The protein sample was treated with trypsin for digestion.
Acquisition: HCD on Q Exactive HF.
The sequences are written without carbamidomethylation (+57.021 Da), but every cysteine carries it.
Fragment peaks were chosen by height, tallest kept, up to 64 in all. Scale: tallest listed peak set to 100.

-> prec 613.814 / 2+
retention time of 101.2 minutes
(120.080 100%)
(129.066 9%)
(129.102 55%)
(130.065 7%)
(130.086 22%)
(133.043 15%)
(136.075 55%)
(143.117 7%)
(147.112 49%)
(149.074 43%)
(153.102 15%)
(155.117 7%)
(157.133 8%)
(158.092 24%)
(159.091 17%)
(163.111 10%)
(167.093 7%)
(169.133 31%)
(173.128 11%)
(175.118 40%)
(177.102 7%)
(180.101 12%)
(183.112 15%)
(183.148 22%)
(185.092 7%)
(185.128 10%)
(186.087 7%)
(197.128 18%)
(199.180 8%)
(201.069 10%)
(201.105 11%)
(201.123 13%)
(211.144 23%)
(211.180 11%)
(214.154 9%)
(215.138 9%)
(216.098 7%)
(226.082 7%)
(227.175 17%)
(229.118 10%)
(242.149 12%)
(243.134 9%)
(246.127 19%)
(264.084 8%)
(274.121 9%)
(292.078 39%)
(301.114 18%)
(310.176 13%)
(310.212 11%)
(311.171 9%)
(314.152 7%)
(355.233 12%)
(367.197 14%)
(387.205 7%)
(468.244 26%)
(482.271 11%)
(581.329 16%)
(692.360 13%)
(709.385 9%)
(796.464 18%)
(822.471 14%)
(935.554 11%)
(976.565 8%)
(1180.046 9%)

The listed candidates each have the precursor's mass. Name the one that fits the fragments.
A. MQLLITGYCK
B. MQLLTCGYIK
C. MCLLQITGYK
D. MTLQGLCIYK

C, i.e. MCLLQITGYK. Ion matches (b and y): 1 for A, 1 for B, 9 for C and 2 for D.

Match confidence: 90%
Annotation: y(1) +K 147.112, y(2) +Y 310.176, y(3) +G 367.197, y(4) +T 468.244, y(5) +I 581.329, y(6) +Q 709.385, y(7) +L 822.471, y(8) +L 935.554, b(2) +MC 292.078, y(1)-H2O 129.102, y(1)-NH3 130.086, y(6)-NH3 692.360, a(2) 264.084, internal LLQ 355.233, internal CLL 387.205, Imm-C(cam) 133.043, Imm-Y 136.075